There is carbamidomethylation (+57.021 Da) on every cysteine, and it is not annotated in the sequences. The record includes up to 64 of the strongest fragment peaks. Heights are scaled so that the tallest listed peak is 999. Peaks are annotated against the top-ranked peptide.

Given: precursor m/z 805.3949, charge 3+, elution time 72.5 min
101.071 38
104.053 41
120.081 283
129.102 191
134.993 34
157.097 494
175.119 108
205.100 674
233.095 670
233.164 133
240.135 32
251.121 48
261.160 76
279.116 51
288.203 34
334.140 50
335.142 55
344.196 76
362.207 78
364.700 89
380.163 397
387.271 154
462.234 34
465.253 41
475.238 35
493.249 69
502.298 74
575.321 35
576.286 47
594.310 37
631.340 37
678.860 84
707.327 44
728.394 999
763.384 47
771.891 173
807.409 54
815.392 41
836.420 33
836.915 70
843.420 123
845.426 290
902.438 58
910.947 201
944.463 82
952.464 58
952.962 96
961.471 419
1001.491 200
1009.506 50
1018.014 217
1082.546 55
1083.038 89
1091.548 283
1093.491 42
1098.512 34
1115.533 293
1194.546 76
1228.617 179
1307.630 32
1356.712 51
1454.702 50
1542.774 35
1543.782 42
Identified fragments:
* 104.05 = imm. M
* 120.08 = imm. F
* 175.12 = y1
* 205.10 = a2
* 233.10 = b2
* 233.16 = internal FL-CO
* 251.12 = internal MF-CO
* 261.16 = internal FL
* 279.12 = internal MF
* 288.20 = y2
* 334.14 = internal FGE
* 344.20 = internal FLT-H2O
* 362.21 = internal FLT
* 364.70 = y6++
* 380.16 = b3
* 387.27 = y3
* 462.23 = internal FGEK
* 465.25 = a4
* 475.24 = b4-H2O
* 493.25 = b4
* 502.30 = y4
* 576.29 = b5-H2O
* 631.34 = y5
* 678.86 = y12++
* 707.33 = b6-H2O
* 728.39 = y6
* 763.38 = y14-NH3++
* 771.89 = y14++
* 836.42 = y15-H2O++
* 836.92 = y15-NH3++
* 843.42 = y7
* 845.43 = y15++
* 902.44 = y16-NH3++
* 910.95 = y16++
* 944.46 = y8
* 952.46 = y17-H2O++
* 952.96 = y17-NH3++
* 961.47 = y17++
* 1001.49 = y9
* 1009.51 = y18-NH3++
* 1018.01 = y18++
* 1082.55 = y19-H2O++
* 1083.04 = y19-NH3++
* 1091.55 = y19++
* 1098.51 = y10-NH3
* 1115.53 = y10
* 1228.62 = y11
* 1356.71 = y12
* 1542.77 = y14
* 1543.78 = y14 M+1
First choice: TMFLTMFGEKLNGTDPEDVIR, probability 99%
Chemical formula: C106H168N26O34S2
Explained intensity: 86%
Backbone bonds with an ion: 18 of 20

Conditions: Sample from Homo sapiens. Deep proteome mapping of normal healthy human ureter tissue. Whole-tissue protein extract was prefractionated by OFFGel isoelectric focusing into 12 fractions, each digested and analysed separately, and the resulting proteome was compared qualitatively with urine, urinary exosome, kidney, bladder and prostate databases. The sample: run type: fraction series; material: ureter tissue; clinical group: healthy; extract: whole tissue protein extract, OFFGel isoelectric focusing prefractionation, tryptic digest; method: Q Exactive, 120 min reversed-phase gradient, DDA; fraction: OFFGel fraction 2. Fragmentation mode: HCD.